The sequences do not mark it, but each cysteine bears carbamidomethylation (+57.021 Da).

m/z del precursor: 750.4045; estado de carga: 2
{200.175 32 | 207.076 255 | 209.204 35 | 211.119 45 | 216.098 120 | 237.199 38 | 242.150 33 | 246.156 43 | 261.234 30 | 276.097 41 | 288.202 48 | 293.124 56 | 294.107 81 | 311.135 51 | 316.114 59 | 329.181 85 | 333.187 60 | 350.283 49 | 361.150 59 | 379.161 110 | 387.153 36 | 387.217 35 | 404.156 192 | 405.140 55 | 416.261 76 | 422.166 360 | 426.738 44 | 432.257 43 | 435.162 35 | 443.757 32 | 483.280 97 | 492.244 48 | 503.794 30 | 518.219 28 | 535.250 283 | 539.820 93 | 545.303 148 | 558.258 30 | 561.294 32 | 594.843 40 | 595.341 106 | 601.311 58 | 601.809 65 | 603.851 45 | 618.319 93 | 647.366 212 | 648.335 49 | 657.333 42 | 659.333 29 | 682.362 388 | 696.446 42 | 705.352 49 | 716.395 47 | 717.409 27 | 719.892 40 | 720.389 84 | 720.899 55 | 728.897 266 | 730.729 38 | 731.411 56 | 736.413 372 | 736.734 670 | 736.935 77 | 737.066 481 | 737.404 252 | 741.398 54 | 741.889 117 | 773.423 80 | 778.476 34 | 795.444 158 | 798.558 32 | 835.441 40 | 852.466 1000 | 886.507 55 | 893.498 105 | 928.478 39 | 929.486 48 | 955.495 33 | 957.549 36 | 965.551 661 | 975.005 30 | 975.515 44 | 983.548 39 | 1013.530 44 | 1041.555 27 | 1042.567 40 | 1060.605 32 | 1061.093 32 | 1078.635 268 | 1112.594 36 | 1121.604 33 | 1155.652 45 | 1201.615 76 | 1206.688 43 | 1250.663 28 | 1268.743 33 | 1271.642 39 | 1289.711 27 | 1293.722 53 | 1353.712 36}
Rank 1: [+43.0058]-YSQLLGLHEQLR
Certainty: 99%
Runners-up: none
PTMs: carbamylation on the N-terminus
Chemical formula: C66H106N20O20
Calculated monoisotopic mass: 1498.7892 Da
Precursor mass error: +3.5 ppm
Intensity explained: 52%
Cleavages seen: 10 of 11
Protein match: Sorting nexin-17 (SNX17, Q15036)
Location: 37-48
Ions assigned:
288.202 y2
416.261 y3
545.303 y4
682.362 y5
795.444 y6
852.466 y7
426.738 y7(2+)
965.551 y8
483.280 y8(2+)
1078.635 y9
539.820 y9(2+)
1206.688 y10
603.851 y10(2+)
1293.722 y11
647.366 y11(2+)
207.076 b1
294.107 b2
422.166 b3
535.250 b4
648.335 b5
705.352 b6
955.495 b8
835.441 y7-17
594.843 y10-18(2+)
595.341 y10-17(2+)
276.097 b2-18
404.156 b3-18
405.140 b3-17
518.219 b4-17
741.398 prec-18(2+)
741.889 prec-17(2+)
216.098 SQ internal
242.150 QL internal
329.181 SQL internal

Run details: The biological source of the sample is Homo sapiens. Conditions of this sample: strain: BT-474; material: cultured breast cancer cells; extract: full proteome, hydrophilic strong anion exchange fractionation; fraction: 11. The sample was digested using trypsin. Fragmentation: HCD.